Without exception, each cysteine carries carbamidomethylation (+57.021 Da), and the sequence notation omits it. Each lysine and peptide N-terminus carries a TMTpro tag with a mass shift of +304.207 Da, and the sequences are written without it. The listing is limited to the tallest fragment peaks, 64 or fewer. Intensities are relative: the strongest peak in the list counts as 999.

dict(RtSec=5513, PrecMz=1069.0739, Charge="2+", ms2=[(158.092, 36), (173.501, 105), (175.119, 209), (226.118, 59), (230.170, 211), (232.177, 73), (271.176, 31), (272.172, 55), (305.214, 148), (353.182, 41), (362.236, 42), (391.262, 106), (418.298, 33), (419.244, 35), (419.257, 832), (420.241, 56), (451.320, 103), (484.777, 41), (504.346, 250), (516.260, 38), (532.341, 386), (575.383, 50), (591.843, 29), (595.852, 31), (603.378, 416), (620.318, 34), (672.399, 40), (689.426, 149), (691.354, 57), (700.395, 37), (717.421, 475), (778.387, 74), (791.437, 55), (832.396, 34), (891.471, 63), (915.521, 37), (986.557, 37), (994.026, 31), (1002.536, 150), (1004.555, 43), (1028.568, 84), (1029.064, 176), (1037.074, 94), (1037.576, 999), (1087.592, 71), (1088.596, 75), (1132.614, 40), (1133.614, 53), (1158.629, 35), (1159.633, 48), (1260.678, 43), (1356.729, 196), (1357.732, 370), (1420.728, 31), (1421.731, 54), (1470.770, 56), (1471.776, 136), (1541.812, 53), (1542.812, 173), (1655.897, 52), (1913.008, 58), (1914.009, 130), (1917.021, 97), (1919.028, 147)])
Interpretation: NIANPTAM[+15.9949]LLSASNMLR - almost certain, 99%
Modified residues: oxidation on M8 | Precursor error: -1.1 ppm | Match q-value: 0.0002 | Order not fixed by the main ion series: P5-T6, S13-N14, M15-L16
Fragment assignments: 175.119 y1+ | 419.244 y3+ | 620.318 y5+ | 691.354 y6+ | 778.387 y7+ | 891.471 y8+ | 1004.555 y9+ | 1420.728 y13+ | 419.257 b1+ | 532.341 b2+ | 603.378 b3+ | 717.421 b4+ | 915.521 b6+ | 986.557 b7+ | 158.092 y1-NH3+ | 271.176 y2-NH3+ | 516.260 y4-NH3+ | 1087.592 y10-CH4SO+ | 1158.629 y11-CH4SO+ | 1356.729 y13-CH4SO+ | 1470.770 y14-CH4SO+ | 1541.812 y15-CH4SO+ | 700.395 b4-NH3+ | 391.262 a1+ | 504.346 a2+ | 575.383 a3+ | 689.426 a4+ | 1037.074 precursor-CH4SO++ | 305.214 cleaved tag | 1088.596 y10-CH4SO+ isotope | 1159.633 y11-CH4SO+ isotope

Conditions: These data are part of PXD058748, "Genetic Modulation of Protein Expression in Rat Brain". The material is from Rattus norvegicus. Experimental condition: material: whole brain. The peptides result from digestion with trypsin. The fragmentation method was HCD, and the measurements were made on Orbitrap Fusion.